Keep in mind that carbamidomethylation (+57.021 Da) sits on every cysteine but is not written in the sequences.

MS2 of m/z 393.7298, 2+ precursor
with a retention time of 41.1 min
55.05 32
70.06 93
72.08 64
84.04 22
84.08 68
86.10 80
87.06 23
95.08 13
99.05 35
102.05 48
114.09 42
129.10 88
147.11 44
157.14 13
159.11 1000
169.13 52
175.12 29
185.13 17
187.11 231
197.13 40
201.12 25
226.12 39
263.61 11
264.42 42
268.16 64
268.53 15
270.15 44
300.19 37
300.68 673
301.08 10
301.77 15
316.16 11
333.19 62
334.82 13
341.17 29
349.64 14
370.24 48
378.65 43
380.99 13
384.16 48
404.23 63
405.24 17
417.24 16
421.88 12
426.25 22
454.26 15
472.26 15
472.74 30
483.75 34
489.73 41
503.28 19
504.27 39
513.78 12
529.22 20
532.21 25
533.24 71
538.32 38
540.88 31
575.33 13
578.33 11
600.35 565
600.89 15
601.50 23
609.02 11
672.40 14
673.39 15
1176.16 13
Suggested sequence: SVPVAWK
How sure: 0.75
Fragment ions: a2 159.11, y5++ 300.68, y5 600.35, b2 187.11, immonium P 70.06, y1-H2O 129.10, immonium K-NH3 84.08, immonium V 72.08, int. PVA 268.16, y3 404.23, y2 333.19, int. VP-CO 169.13, int. VP 197.13, b5 454.26, y2-NH3 316.16

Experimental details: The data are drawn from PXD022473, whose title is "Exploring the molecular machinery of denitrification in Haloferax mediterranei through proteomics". Organism(s): Haloferax mediterranei ATCC 33500. The proteins were cleaved with trypsin. Tandem mass spectra were obtained by CID.